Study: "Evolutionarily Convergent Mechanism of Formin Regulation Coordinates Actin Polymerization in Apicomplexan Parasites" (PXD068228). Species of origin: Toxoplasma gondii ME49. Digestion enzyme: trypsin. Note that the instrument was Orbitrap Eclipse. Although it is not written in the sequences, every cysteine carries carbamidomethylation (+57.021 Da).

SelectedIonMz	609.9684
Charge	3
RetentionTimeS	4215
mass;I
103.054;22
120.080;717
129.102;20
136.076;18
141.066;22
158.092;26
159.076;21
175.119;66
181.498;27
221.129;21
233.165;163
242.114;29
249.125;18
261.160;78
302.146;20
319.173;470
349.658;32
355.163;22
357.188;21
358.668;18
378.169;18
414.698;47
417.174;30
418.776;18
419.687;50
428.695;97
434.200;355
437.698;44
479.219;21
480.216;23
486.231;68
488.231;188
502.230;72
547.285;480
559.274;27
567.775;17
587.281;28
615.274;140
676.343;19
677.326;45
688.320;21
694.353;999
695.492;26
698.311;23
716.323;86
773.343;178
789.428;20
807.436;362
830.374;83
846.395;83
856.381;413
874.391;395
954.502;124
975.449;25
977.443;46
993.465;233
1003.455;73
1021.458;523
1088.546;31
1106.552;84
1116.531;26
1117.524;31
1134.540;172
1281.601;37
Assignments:
175.119 → y1
319.173 → y3
434.200 → y4
547.285 → y5
694.353 → y6
807.436 → y7
954.502 → y8
357.188 → b3
486.231 → b4
615.274 → b5
716.323 → b6
358.668 → b6^2
773.343 → b7
874.391 → b8
437.698 → b8^2
1021.458 → b9
1134.540 → b10
567.775 → b10^2
1281.601 → b11
158.092 → y1-NH3
302.146 → y3-NH3
417.174 → y4-NH3
676.343 → y6-H2O
677.326 → y6-NH3
789.428 → y7-H2O
698.311 → b6-H2O
349.658 → b6-H2O^2
378.169 → b7-H2O^2
856.381 → b8-H2O
428.695 → b8-H2O^2
1003.455 → b9-H2O
502.230 → b9-H2O^2
1116.531 → b10-H2O
1117.524 → b10-NH3
587.281 → a5
846.395 → a8
993.465 → a9
1106.552 → a10
141.066 → int TG-H2O
159.076 → int TG
221.129 → int TF-CO
233.165 → int FI-CO
249.125 → int TF
261.160 → int FI
120.080 → immonium F
Suggested sequence: RAEEETGTFIFLDGSR
Certainty: very strong
Mods: none; Intensity explained: 90%; Bonds covered: 12 of 15; Taxon: Toxoplasma gondii